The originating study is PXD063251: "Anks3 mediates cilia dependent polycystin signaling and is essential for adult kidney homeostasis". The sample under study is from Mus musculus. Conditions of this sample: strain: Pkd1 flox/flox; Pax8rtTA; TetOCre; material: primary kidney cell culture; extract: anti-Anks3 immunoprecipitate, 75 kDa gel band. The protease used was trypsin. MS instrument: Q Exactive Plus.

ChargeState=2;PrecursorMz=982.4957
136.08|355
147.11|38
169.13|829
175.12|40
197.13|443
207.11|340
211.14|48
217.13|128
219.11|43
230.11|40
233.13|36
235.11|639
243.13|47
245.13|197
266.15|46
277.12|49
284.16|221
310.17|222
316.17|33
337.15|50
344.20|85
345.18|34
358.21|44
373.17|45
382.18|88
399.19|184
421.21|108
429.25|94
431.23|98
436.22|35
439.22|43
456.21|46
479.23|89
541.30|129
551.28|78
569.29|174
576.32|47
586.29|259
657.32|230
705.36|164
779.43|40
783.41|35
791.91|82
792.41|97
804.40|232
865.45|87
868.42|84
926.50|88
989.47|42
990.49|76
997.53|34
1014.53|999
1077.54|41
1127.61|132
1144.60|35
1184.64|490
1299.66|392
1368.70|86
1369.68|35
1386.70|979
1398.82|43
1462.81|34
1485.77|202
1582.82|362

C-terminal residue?
Residue: lysine (K).

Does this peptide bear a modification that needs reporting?
Yes. On the peptide: deamidation on N7.

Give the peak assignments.
136.08 is Imm-Y, 147.11 is y1, 169.13 is PV-CO internal, 197.13 is PV internal, 207.11 is a2, 211.14 is LP internal, 217.13 is FP-CO internal, 219.11 is AF internal, 235.11 is b2, 245.13 is FP internal, 266.15 is PVS-H2O internal, 277.12 is FE internal, 284.16 is PVS internal, 310.17 is y2, 316.17 is AFP internal, 344.20 is FPV internal, 358.21 is PLF internal, 373.17 is SN(+0.98)GL internal, 382.18 is b3, 399.19 is PVSN(+0.98) internal, 421.21 is y3-H2O, 429.25 is PLFA internal, 431.23 is FPVS internal, 439.22 is y3, 456.21 is PVSN(+0.98)G internal, 479.23 is b4, 569.29 is PVSN(+0.98)GL internal, 576.32 is PLFAF internal, 586.29 is y4, 657.32 is y5, 705.36 is PLFAFE internal, 783.41 is y14-NH3^2, 791.91 is y14^2, 792.41 is y14^2 isotope, 804.40 is y6, 865.45 is y15^2, 1014.53 is y8, 1127.61 is y9, 1184.64 is y10, 1299.66 is y11, 1368.70 is y12-H2O, 1369.68 is y12-NH3, 1386.70 is y12, 1485.77 is y13, 1582.82 is y14

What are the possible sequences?
#1 YAFPVSN(+0.98)GLPLFAFEYK 0.99

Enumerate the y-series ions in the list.
y1, y2, y3, y4, y5, y6, y8, y9, y10, y11, y12, y13, y14 and y15.

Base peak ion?
Identity of m/z 1014.53: y8 - the last 8 residues (PLFAFEYK), charge 1+.

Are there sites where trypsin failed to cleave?
There are none.